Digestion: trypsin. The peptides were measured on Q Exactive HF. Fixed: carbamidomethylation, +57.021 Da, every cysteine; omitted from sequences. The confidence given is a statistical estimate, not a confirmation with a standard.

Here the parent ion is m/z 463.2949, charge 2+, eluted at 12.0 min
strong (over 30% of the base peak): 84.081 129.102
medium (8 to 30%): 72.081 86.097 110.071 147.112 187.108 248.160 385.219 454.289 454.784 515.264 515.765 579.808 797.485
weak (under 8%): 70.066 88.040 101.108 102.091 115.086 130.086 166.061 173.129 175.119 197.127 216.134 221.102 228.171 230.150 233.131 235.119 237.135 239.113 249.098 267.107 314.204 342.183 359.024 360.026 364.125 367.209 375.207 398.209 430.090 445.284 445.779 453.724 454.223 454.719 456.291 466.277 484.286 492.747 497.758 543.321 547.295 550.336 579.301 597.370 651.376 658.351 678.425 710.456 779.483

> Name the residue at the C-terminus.
K = lysine.

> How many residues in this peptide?
The peptide has 8 residues.

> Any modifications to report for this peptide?
No, none to report.

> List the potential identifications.
KSLLVHTK
Certainty: very high, 99%

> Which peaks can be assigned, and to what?
V immonium at 72.081 | K-NH3 immonium at 84.081 | L/I immonium at 86.097 | a1 at 101.108 | H immonium at 110.071 | y1-H2O at 129.102 | y1-NH3 at 130.086 | y1 at 147.112 | b2 at 216.134 | y2-H2O at 230.150 | y2 at 248.160 | int(SLL) at 314.204 | y3-H2O at 367.209 | y3 at 385.219 | parent-H2O^2 at 454.289 | parent-NH3^2 at 454.784 | y4-H2O at 466.277 | y4 at 484.286 | y5 at 597.370 | b6 at 678.425 | y6 at 710.456 | y7 at 797.485

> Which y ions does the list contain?
y1, y2, y3, y4, y5, y6 and y7.

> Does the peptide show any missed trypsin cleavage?
1 left uncut: after K1.

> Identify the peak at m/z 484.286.
Peak m/z 484.286 -> y4: the last 4 residues (VHTK), charge 1+.

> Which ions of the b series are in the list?
b2 and b6.